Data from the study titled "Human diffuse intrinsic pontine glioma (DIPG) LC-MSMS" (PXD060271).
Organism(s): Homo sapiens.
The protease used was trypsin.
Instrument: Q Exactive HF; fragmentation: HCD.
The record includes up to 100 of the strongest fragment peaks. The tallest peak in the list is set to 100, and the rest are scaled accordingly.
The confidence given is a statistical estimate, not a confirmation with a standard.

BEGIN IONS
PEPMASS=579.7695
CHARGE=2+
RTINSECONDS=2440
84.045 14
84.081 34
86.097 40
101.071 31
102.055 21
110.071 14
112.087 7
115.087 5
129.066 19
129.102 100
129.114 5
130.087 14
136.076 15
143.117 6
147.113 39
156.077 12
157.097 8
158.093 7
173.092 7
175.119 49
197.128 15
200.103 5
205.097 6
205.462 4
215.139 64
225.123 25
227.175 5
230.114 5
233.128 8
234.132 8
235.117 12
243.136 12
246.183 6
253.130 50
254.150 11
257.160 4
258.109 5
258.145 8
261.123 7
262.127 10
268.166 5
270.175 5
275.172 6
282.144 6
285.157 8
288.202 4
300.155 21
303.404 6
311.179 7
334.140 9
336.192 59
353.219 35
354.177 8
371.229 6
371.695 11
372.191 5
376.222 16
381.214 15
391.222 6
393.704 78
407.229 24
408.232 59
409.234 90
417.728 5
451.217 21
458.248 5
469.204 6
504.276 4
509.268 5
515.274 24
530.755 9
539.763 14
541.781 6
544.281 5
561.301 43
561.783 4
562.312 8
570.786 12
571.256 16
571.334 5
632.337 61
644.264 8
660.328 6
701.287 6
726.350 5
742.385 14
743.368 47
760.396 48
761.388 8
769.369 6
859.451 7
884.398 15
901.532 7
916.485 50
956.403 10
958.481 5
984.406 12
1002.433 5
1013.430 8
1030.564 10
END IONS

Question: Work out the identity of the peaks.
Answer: y_1+ 175.119, y_3+ 458.248, y_4+ 515.274, y_5++ 336.192, y_6++ 393.704, y_7++ 451.217, b_2+ 129.066, b_3+ 258.109, b_6+ 644.264, b_7+ 701.287, y_1-NH3+ 158.093, y_6-NH3+ 769.369, y_7-NH3+ 884.398, a_2+ 101.071, a_3+ 230.114, prec-NH3++ 571.256, imm(E-H2O) 84.045, imm(E) 102.055, imm(R-NH3) 112.087, imm(R) 129.114

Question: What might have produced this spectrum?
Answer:
#1 GAEDDRGPWR [0.99]

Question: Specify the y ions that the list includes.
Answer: y1, y3, y4, y5, y6 and y7.

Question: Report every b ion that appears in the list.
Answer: b2, b3, b6 and b7.

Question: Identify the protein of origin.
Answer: Eukaryotic translation initiation factor 3 subunit A (EIF3A, Q14152), residues 1132 to 1141.